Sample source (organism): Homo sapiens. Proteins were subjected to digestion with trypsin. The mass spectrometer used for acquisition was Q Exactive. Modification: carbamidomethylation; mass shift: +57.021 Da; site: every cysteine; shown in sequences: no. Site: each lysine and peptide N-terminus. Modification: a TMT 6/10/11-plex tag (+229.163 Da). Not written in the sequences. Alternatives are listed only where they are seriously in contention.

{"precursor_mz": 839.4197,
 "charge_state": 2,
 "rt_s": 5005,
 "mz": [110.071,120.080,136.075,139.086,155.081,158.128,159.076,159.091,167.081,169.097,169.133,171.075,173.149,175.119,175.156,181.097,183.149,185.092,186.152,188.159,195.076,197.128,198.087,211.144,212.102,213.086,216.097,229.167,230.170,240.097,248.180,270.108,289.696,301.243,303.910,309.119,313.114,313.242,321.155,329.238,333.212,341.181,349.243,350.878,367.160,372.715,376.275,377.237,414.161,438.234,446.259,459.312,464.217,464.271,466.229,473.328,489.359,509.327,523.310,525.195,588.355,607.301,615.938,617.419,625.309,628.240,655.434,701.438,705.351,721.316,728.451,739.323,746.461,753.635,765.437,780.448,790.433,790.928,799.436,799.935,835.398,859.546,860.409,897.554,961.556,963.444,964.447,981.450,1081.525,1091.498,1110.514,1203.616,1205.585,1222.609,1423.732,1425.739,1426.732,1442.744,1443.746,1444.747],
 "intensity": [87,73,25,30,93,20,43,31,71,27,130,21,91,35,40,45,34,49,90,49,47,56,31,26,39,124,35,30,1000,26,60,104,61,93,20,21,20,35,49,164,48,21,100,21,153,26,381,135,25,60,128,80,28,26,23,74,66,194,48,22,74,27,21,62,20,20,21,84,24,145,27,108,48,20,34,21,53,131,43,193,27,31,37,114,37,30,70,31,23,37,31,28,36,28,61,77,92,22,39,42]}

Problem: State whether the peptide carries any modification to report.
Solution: Yes, namely phosphorylation on S2.

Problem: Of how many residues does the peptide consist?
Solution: It has 9 residues.

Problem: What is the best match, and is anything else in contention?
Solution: FS[+79.9663]CDIEQLK, 99%

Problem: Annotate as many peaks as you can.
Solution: 120.08 (immonium F); 230.17 (tag ion); 349.24 (a1); 376.28 (y1); 377.24 (b1); 446.26 (b2-H3PO4); 489.36 (y2); 617.42 (y3); 721.32 (b4-H3PO4); 728.45 (y4-H2O); 746.46 (y4); 790.43 (precursor-H3PO4++); 859.55 (y5); 963.44 (b6-H3PO4); 1091.50 (b7-H3PO4); 1203.62 (y8-H3PO4)